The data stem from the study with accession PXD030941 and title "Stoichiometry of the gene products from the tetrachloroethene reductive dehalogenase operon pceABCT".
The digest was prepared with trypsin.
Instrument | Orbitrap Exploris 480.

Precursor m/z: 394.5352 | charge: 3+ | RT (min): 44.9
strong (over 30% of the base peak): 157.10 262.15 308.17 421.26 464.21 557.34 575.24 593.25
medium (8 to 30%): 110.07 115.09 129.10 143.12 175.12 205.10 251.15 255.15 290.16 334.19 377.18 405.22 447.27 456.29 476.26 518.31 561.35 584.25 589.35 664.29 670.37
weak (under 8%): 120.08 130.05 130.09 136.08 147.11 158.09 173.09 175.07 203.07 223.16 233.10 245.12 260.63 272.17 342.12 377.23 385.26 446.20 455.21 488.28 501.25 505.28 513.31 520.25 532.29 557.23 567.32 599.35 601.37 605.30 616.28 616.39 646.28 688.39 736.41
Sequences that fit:
  GLHIPAESDSR (prob. 0.99)
Mods: none
Formula: C49H80N16O18
Error: +0.1 ppm
Matched intensity: 54%
Bond coverage: 8 of 10
Cleavage: one end was not made by the enzyme
Ion assignments:
- imm(H), 110.07
- a2, 143.12
- y1-NH3, 158.09
- internal SD-CO, 175.07
- y1, 175.12
- internal SD, 203.07
- internal LH-CO, 223.16
- y2-NH3, 245.12
- internal LH, 251.15
- y2, 262.15
- b3-H2O, 290.16
- b3, 308.17
- y3, 377.18
- b4, 421.26
- y4-H2O, 446.20
- y4, 464.21
- b5, 518.31
- a6, 561.35
- y5-H2O, 575.24
- b6, 589.35
- y5, 593.25
- y6-H2O, 646.28
- y6, 664.29